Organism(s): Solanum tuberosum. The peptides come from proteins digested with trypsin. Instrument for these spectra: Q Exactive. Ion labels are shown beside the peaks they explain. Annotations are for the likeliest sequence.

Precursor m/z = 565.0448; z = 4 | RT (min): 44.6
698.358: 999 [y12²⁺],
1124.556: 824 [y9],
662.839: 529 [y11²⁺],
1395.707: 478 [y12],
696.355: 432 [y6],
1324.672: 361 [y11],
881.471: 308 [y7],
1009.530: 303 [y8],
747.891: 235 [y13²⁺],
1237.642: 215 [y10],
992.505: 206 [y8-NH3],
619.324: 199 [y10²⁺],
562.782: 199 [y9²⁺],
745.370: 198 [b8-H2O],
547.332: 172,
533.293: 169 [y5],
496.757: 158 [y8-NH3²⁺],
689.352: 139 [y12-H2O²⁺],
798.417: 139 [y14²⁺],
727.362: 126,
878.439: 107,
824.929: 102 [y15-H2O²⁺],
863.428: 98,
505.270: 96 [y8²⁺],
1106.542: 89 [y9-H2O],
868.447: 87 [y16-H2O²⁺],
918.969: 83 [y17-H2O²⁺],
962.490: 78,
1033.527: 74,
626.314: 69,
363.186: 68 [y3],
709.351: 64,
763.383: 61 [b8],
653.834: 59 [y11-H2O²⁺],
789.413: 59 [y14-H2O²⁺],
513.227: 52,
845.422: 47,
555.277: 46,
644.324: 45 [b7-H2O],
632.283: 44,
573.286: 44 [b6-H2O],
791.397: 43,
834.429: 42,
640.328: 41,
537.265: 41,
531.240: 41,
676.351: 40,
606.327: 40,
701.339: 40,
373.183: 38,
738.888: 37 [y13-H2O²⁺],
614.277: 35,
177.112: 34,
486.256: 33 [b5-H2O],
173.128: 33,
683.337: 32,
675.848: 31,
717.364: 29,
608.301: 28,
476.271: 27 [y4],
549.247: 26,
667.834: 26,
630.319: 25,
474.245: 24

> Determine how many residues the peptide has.
The peptide is 21 residues long.

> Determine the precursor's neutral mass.
Evaluating 4 × (m/z − 1.00728) gives 2256.150 Da.

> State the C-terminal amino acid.
Lysine, K.

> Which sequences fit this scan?
ITSTTSATVASLDQK[Carbamidomethyl]YGLSEK
P(correct): 90%
Next best: n/a